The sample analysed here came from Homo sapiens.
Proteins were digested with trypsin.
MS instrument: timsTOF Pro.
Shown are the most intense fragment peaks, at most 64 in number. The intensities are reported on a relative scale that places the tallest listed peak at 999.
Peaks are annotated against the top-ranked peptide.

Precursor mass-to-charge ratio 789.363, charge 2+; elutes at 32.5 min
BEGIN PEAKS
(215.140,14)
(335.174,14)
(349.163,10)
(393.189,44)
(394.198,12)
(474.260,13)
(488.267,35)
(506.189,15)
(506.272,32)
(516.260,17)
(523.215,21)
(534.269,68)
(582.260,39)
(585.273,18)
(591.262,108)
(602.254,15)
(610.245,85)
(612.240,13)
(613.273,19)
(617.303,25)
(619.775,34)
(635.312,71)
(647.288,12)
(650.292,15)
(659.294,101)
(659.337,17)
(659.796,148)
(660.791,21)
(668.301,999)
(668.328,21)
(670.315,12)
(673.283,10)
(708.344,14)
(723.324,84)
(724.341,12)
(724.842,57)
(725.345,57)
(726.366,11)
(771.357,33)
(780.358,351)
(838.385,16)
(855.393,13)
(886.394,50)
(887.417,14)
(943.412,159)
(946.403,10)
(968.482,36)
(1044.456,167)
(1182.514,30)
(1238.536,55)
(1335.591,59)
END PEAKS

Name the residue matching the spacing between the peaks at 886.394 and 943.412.
Measured gap 57.018 versus residue mass 57.021: a match to glycine (G).

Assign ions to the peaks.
{"y(2)+ +C[Propionamide]R": 349.163, "y(3)+ +C[Propionamide]": 523.215, "y(4)+ +S": 610.245, "y(5)+ +L": 723.324, "y(6)+ +Y": 886.394, "y(7)+ +G": 943.412, "y(8)+ +T": 1044.456, "y(9)++ +H": 591.262, "y(10)+ +G": 1238.536, "y(10)++": 619.775, "y(11)+ +P": 1335.591, "y(11)++": 668.301, "y(12)++ +L": 724.842, "b(5)+": 534.269, "b(6)+ +T": 635.312, "b(8)+ +GY": 855.393, "b(9)+ +L": 968.482, "y(3)-NH3+": 506.189, "y(9)-H2O++": 582.260, "y(11)-H2O++": 659.294, "y(11)-NH3++": 659.796, "b(5)-H2O+": 516.260, "b(6)-H2O+": 617.303, "a(2)+": 215.140, "a(5)+": 506.272, "prec-H2O++": 780.358, "int PGHT": 393.189, "int PGHTGY": 613.273, "y(12)++ isotope": 725.345}

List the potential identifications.
* ELPGHTGYLSC[Propionamide]C[Propionamide]R (confident, 99%)

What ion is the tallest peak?
The signal at m/z 668.301 corresponds to y(11)++, namely the last 11 residues (PGHTGYLSCCR), charge 2+.

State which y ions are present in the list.
y2, y3, y4, y5, y6, y7, y8, y9, y10, y11 and y12.